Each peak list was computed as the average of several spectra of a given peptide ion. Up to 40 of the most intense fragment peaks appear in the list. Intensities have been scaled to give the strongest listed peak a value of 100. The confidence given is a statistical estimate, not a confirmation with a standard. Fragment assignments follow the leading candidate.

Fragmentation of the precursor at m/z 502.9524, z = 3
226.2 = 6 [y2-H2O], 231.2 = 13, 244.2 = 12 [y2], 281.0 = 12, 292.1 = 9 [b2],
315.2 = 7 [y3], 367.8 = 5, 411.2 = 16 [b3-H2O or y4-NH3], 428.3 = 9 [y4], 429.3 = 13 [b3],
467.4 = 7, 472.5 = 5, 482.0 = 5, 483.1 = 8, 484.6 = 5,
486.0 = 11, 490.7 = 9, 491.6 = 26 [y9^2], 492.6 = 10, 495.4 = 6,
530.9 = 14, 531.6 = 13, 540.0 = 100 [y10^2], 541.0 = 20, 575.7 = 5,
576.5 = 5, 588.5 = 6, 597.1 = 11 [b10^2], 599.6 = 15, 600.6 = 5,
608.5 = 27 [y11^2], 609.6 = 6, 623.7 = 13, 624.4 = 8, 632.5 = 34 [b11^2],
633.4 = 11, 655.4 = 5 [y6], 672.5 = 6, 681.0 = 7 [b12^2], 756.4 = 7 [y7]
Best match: YKHPPQTNLLAPK
Probability correct: 99%
Chemical formula: C70H111N19O18 | Bond coverage: 9 of 12 | Source protein: Protein-tyrosine kinase 2-beta (Ptk2b, P70600) | Protein's organism: Rattus norvegicus

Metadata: Taxon: Rattus norvegicus. Frag. method: CID. Fragment m/z values are accurate only to about 0.5.